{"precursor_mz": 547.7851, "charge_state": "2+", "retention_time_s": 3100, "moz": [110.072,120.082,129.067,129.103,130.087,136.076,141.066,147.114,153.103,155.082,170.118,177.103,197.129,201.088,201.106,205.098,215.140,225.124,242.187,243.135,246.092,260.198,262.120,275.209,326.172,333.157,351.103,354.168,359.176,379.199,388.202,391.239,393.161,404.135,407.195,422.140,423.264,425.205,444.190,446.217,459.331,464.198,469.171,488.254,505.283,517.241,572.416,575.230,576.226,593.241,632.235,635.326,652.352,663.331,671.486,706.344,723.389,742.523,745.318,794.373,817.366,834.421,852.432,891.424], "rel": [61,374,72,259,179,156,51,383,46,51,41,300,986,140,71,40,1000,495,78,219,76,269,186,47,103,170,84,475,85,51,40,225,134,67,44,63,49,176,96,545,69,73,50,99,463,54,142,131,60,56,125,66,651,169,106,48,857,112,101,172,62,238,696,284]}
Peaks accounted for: 147.114 y1, 260.198 y2, 391.239 y3, 505.283 y4, 652.352 y5, 723.389 y6, 852.432 y7, 243.135 b2, 129.103 y1-H2O, 130.087 y1-NH3, 242.187 y2-H2O, 488.254 y4-NH3, 635.326 y5-NH3, 834.421 y7-H2O, 225.124 b2-H2O, 354.168 b3-H2O, 425.205 b4-H2O, 817.366 b7-H2O, 215.140 a2, 201.088 internal EA, 246.092 internal NM, 262.120 internal FN, 333.157 internal AFN, 359.176 internal NML, 393.161 internal FNM, 464.198 internal AFNM, 120.082 Imm-F
Candidates:
1) ELEAFNMLK (very strong)
Molecular formula: C49H79N11O15S; Theoretical neutral mass: 1093.5478 Da; Precursor mass error: +7.2 ppm; Explained intensity: 63%; Bond coverage: 7 of 8; Neutral mass: 1093.556 Da; Order taken from the database: E1-L2

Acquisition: Species of origin: Homo sapiens. Spectra were acquired by HCD fragmentation.